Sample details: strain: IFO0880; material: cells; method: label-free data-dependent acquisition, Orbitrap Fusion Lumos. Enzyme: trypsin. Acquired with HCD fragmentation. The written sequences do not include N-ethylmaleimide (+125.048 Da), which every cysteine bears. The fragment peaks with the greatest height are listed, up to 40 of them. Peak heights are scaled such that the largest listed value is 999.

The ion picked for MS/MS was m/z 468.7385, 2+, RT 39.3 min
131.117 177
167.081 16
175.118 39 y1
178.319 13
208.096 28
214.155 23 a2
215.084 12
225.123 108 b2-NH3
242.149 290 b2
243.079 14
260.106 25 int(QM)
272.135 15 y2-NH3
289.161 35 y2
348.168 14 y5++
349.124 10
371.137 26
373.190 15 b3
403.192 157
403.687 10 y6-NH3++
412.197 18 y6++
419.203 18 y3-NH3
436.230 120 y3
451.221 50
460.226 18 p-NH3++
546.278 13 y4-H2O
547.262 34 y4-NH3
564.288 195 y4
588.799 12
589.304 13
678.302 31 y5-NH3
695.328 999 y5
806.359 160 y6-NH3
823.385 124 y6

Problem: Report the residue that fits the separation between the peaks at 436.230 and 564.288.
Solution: Taking the difference yields 128.058, in agreement with glutamine (Q), residue mass 128.059.

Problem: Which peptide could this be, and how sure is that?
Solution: LQMQFNR (high, 99%)

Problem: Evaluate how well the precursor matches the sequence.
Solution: The calculated m/z is 468.7396, so the error is -2.4 ppm.

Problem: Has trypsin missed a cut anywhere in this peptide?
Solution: No missed cleavages.

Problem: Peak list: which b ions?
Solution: b2 and b3.